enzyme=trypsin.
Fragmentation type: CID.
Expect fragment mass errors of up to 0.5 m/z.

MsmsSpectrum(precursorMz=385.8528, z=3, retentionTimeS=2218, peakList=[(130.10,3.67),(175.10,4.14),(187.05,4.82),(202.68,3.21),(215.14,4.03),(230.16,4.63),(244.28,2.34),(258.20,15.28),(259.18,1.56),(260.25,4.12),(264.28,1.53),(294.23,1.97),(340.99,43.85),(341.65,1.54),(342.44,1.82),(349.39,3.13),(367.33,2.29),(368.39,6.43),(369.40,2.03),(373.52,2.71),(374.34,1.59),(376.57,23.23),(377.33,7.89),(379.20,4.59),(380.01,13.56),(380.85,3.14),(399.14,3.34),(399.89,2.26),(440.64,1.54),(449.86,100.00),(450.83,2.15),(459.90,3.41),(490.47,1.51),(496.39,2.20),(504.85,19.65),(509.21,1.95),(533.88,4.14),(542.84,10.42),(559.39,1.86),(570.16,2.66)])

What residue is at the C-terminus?
Lysine, symbol K.

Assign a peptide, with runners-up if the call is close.
1. AWTYDDTRK (99%)

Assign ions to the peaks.
a2 230.16
b2 258.20
y4++ 260.25
b3-H2O 340.99
b6++ 376.57
precursor-H2O+++ 380.01
y7++ 449.86
y8++ 542.84